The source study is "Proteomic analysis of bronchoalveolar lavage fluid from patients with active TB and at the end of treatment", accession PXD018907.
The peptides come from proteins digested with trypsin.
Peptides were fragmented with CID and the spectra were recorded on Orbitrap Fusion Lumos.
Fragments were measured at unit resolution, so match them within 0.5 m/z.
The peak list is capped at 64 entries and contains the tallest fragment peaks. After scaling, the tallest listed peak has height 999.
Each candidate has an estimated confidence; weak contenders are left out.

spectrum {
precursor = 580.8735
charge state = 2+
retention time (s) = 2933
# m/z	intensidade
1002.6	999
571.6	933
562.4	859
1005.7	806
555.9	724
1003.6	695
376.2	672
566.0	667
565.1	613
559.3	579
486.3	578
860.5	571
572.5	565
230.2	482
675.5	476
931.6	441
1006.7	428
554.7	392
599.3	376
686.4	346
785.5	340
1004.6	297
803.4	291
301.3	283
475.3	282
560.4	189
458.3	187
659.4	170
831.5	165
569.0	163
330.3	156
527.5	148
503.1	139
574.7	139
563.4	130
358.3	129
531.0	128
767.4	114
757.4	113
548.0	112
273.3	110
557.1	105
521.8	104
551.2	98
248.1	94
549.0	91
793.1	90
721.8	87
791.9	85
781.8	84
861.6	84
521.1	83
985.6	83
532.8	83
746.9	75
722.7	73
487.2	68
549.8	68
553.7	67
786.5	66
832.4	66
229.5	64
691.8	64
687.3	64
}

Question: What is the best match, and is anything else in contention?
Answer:
* (+229.16)-AGQLSVK(+229.16) [0.99]

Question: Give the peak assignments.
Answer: 571.6: p-H2O++, 562.4: y3, 376.2: y1, 486.3: b3, 860.5: y6, 675.5: y4, 599.3: b4, 686.4: b5, 785.5: b6, 803.4: y5, 301.3: b1, 475.3: y2, 458.3: a3 or y2-NH3, 330.3: a2, 563.4: y3 iso1, 358.3: b2 or y1-H2O, 767.4: b6-H2O, 273.3: a1, 861.6: y6 iso1, 487.2: b3 iso1, 687.3: b5 iso1